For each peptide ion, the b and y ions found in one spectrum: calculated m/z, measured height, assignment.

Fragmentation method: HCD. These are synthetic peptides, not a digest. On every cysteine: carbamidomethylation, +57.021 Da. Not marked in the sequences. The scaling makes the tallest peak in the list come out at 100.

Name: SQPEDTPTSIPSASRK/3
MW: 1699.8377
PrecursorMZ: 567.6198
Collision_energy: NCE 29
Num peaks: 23
147.113 1 y1
216.098 25 b2
323.188 17 y6^2
379.730 1 y7^2
461.283 2 y4
522.296 2 y10^2
548.315 3 y5
572.820 4 y11^2
630.333 4 y12^2
645.368 40 y6
658.268 1 b6
694.854 3 y13^2
743.381 100 y14^2
758.452 2 y7
845.484 2 y8
856.368 1 b8
943.400 1 b9
946.532 1 y9
1043.584 11 y10
1056.484 1 b10
1144.632 1 y11
1259.659 2 y12
1388.702 1 y13

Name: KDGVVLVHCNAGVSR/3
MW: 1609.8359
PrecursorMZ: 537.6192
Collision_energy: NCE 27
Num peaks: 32
175.119 3 y1
244.129 9 b2
262.151 2 y2
301.151 1 b3
361.219 1 y3
382.179 5 y7^2
400.219 4 b4
418.241 11 y4
424.753 12 b8^2
450.709 36 y8^2
489.278 10 y5
499.287 5 b5
500.243 11 y9^2
504.768 8 b9^2
556.785 15 y10^2
561.790 6 b10^2
597.308 5 b11^2
603.321 22 y6
606.319 33 y11^2
612.372 11 b6
625.819 2 b12^2
655.854 5 y12^2
675.353 3 b13^2
684.364 51 y13^2
711.440 18 b7
741.878 100 y14^2
763.352 41 y7
848.499 5 b8
900.410 27 y8
999.479 10 y9
1112.563 5 y10
1211.631 1 y11

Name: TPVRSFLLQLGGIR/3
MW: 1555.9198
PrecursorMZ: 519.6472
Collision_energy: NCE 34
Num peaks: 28
175.119 15 y1
199.108 3 b2
201.627 1 y4^2
258.169 3 y5^2
288.203 2 y2
298.176 1 b3
322.198 2 y6^2
344.692 9 b6^2
345.224 9 y3
378.740 1 y7^2
401.235 15 b7^2
402.246 100 y4
454.277 4 b4
457.777 9 b8^2
515.330 84 y5
521.806 5 b9^2
541.309 2 b5
578.348 1 b10^2
630.383 2 y11^2
643.389 58 y6
679.917 10 y12^2
688.378 25 b6
728.443 10 y13^2
756.473 15 y7
801.462 59 b7
869.557 2 y8
914.546 30 b8
1042.604 13 b9

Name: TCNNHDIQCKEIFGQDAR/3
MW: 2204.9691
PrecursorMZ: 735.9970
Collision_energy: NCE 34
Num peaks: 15
175.119 33 y1
246.156 100 y2
262.086 16 b2
546.263 33 y5
693.331 75 y6
700.788 13 b11^2
732.867 7 y12^2
742.257 31 b6
806.416 56 y7
855.341 21 b7
935.458 43 y8
983.400 17 b8
1063.553 9 y9
1143.431 9 b9
1223.584 11 y10

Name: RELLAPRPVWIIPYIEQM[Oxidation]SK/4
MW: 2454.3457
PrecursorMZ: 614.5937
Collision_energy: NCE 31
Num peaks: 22
147.113 2 y1
234.145 1 y2
376.186 1 y6^2
381.180 2 y3
406.908 2 b10^3
418.759 2 b7^2
506.244 41 y8^2
509.239 3 y4
512.319 1 b4
516.819 5 b9^2
562.786 2 y9^2
583.356 1 b5
609.859 44 b10^2
638.281 10 y5
666.401 100 b11^2
722.943 60 b12^2
751.365 13 y6
853.001 6 b14^2
909.543 1 b15^2
914.429 5 y7
1011.482 29 y8
1124.566 1 y9

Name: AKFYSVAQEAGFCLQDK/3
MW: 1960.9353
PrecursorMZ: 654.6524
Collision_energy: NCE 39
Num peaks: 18
147.113 42 y1
200.139 38 b2
262.140 67 y2
332.160 20 y5^2
347.208 32 b3
390.198 58 y3
503.282 76 y4
510.271 25 b4
597.303 17 b5
663.313 100 y5
696.372 49 b6
767.409 28 b7
810.381 34 y6
867.403 85 y7
895.467 18 b8
938.440 51 y8
1024.510 4 b9
1067.483 18 y9

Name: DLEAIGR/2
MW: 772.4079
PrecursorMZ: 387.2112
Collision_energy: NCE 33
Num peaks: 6
175.119 1 y1
229.118 6 b2
329.698 2 y6^2
416.262 3 y4
545.304 100 y5
658.388 2 y6

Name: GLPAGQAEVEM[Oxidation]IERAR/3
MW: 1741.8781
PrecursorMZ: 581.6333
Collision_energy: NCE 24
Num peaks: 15
171.113 10 b2
175.119 1 y1
201.632 1 y3^2
268.166 3 b3
339.203 2 b4
396.213 1 y6^2
460.735 1 y7^2
510.269 3 y8^2
574.790 2 y9^2
610.309 6 y10^2
674.338 3 y11^2
702.849 36 y12^2
738.367 25 y13^2
786.894 100 y14^2
823.431 1 b9